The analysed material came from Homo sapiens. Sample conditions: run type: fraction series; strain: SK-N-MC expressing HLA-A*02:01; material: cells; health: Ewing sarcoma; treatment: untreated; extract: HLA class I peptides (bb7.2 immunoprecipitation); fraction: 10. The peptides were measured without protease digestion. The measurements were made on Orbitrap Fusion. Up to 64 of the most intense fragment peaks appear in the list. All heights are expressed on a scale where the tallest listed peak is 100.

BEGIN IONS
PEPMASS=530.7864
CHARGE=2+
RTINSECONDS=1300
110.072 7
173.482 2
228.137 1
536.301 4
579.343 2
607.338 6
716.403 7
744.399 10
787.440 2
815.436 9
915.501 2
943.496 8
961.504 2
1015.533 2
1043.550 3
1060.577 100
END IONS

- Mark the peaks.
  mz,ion
536.301,b4
607.338,b5 +A
744.399,b6 +H
815.436,b7 +A
943.496,b8 +Q
228.137,y2-H2O
579.343,a5
716.403,a6
787.440,a7
915.501,a8
1060.577,p
110.072,imm. H

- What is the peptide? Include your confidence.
  RLHEAHAQV - near certain, 99%